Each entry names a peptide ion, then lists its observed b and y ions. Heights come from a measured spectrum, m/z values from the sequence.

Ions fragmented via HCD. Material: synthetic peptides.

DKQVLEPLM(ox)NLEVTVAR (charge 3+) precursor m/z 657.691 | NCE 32
674.383  1000 "y(6)+"; 545.341  618 "y(5)+"; 713.383  411 "b(6)+";
446.272  401 "y(4)+"; 901.510  363 "y(8)+"; 629.845  354 "y(11)++";
584.340  222 "b(5)+"; 787.467  192 "y(7)+"; 471.256  191 "b(4)+";
923.520  128 "b(8)+"; 246.156  103 "y(2)+"; 175.119  99 "y(1)+";
345.224  96 "y(3)+"; 1048.546  94 "y(9)+"; 372.188  94 "b(3)+";
244.129  93 "b(2)+"; 405.721  92 "b(7)++"; 649.345  45 "b(11)++";
524.776  44 "y(9)++"; 535.781  42 "b(9)++"; 1184.598  42 "b(10)+";
1070.555  40 "b(9)+"; 810.436  30 "b(7)+"; 592.803  28 "b(10)++";
581.318  24 "y(10)++"; 462.263  24 "b(8)++"; 694.366  19 "y(12)++";
1258.682  11 "y(11)+"; 1161.630  11 "y(10)+"; 223.640  9 "y(4)++";
273.174  6 "y(5)++"; 292.674  5 "b(5)++"; 394.237  5 "y(7)++"

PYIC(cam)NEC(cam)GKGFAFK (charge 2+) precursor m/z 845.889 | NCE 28
261.123  1000 "b(2)+"; 715.831  754 "y(12)++"; 1317.571  706 "y(11)+";
797.363  422 "y(13)++"; 1157.541  354 "y(10)+"; 374.207  327 "b(3)+";
1430.656  313 "y(12)+"; 659.289  307 "y(11)++"; 569.308  304 "y(5)+";
294.181  293 "y(2)+"; 914.455  221 "y(8)+"; 365.218  204 "y(3)+";
1043.498  173 "y(9)+"; 1397.598  155 "b(12)+"; 147.113  151 "y(1)+";
534.238  131 "b(4)+"; 754.425  126 "y(7)+"; 777.324  124 "b(6)+";
1326.561  104 "b(11)+"; 1122.471  104 "b(9)+"; 772.837  101 "b(13)++";
648.281  72 "b(5)+"; 937.354  64 "b(7)+"; 697.403  61 "y(6)+";
1544.666  53 "b(13)+"; 512.287  52 "y(4)+"; 699.302  47 "b(12)++";
1179.492  45 "b(10)+"; 1593.719  39 "y(13)+"; 994.376  36 "b(8)+";
663.784  35 "b(11)++"; 579.274  33 "y(10)++"

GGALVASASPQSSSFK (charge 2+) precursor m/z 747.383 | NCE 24
1096.527  1000 "y(11)+"; 1025.490  564 "y(10)+"; 867.421  435 "y(8)+";
299.171  374 "b(4)+"; 780.389  333 "y(7)+"; 398.240  287 "b(5)+";
1195.595  267 "y(12)+"; 938.458  260 "y(9)+"; 469.277  178 "b(6)+";
627.346  83 "b(8)+"; 186.087  80 "b(3)+"; 556.309  76 "b(7)+";
714.378  67 "b(9)+"; 555.277  35 "y(5)+"; 598.301  30 "y(12)++";
381.213  20 "y(3)+"; 468.245  18 "y(4)+"; 654.843  16 "y(13)++";
294.181  15 "y(2)+"; 147.113  10 "y(1)+"; 548.767  7 "y(11)++";
1113.553  6 "b(13)+"; 683.336  6 "y(6)+"; 513.249  6 "y(10)++"

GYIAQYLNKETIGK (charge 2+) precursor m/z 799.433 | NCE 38
221.092  1000 "b(2)+"; 334.176  958 "b(3)+"; 204.134  827 "y(2)+";
789.446  311 "y(7)+"; 405.213  307 "b(4)+"; 418.266  305 "y(4)+";
1065.594  267 "y(9)+"; 902.531  267 "y(8)+"; 147.113  242 "y(1)+";
547.309  241 "y(5)+"; 675.404  233 "y(6)+"; 317.218  221 "y(3)+";
1264.690  147 "y(11)+"; 533.272  78 "b(5)+"; 696.335  71 "b(6)+";
1193.652  60 "y(10)+"; 632.848  51 "y(11)++"; 1180.600  33 "b(10)+";
809.419  24 "b(7)+"; 689.390  14 "y(12)++"; 1281.647  10 "b(11)+";
597.330  10 "y(10)++"; 451.769  8 "y(8)++"

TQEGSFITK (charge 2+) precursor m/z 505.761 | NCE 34
781.409  1000 "y(7)+"; 230.114  812 "b(2)+"; 147.113  605 "y(1)+";
248.160  549 "y(2)+"; 652.366  508 "y(6)+"; 361.245  185 "y(3)+";
359.156  69 "b(3)+"; 508.313  65 "y(4)+"; 909.468  54 "y(8)+";
391.208  53 "y(7)++"

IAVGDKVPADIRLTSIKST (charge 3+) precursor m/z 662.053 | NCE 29
509.816  1000 "y(9)++"; 185.128  407 "b(2)+"; 683.409  406 "b(7)+";
825.483  401 "b(16)++"; 207.098  397 "y(2)+"; 966.525  319 "b(10)+";
889.530  318 "b(17)++"; 651.375  250 "y(12)++"; 768.941  207 "b(15)++";
335.193  155 "y(3)+"; 850.981  151 "y(16)++"; 1301.742  146 "y(12)+";
851.499  144 "b(9)+"; 584.340  110 "b(6)+"; 120.066  100 "y(1)+";
900.515  97 "y(17)++"; 700.909  89 "y(13)++"; 456.245  80 "b(5)+";
284.197  56 "b(3)+"; 764.956  53 "y(14)++"; 618.359  52 "b(12)++";
936.033  41 "y(18)++"; 1018.626  24 "y(9)+"; 822.470  23 "y(15)++";
341.218  21 "b(4)+"; 725.425  19 "b(14)++"; 567.330  17 "y(10)++";
674.901  16 "b(13)++"; 780.461  15 "b(8)+"; 448.277  13 "y(4)+";
453.274  12 "y(8)++"; 535.309  11 "y(5)+"; 905.541  11 "y(8)+";
1400.811  10 "y(13)+"

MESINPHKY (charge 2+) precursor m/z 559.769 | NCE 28
858.447  1000 "y(7)+"; 261.090  873 "b(2)+"; 544.288  640 "y(4)+";
310.176  369 "y(2)+"; 348.122  360 "b(3)+"; 987.489  324 "y(8)+";
447.235  280 "y(3)+"; 658.331  277 "y(5)+"; 182.081  268 "y(1)+";
429.727  240 "y(7)++"; 494.248  218 "y(8)++"; 771.415  144 "y(6)+";
937.456  140 "b(8)+"; 809.361  81 "b(7)+"; 575.249  76 "b(5)+";
461.206  33 "b(4)+"; 386.211  15 "y(6)++"; 672.302  13 "b(6)+";
329.669  11 "y(5)++"

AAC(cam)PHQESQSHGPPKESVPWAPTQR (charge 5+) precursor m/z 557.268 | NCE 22
501.278  1000 "y(4)+"; 251.143  712 "y(4)++"; 428.227  419 "y(7)++";
761.352  210 "b(21)+++"; 572.315  198 "y(5)+"; 643.295  137 "b(18)+++";
737.673  128 "b(20)+++"; 286.661  93 "y(5)++"; 143.081  93 "b(2)+";
855.447  82 "y(7)+"; 303.112  74 "b(3)+"; 675.646  69 "b(19)+++";
758.394  65 "y(6)+"; 404.225  58 "y(3)+"; 581.262  31 "b(16)+++";
610.273  20 "b(17)+++"; 303.178  17 "y(2)+"; 617.257  16 "b(11)++";
964.439  14 "b(18)++"; 871.389  13 "b(16)++"; 645.768  11 "b(12)++";
742.820  9 "b(14)++"; 775.410  9 "y(14)++"; 269.116  8 "b(5)++";
477.761  6 "y(8)++"; 411.840  6 "b(11)+++"; 175.119  6 "y(1)+";
430.848  5 "b(12)+++"; 397.666  5 "b(7)++"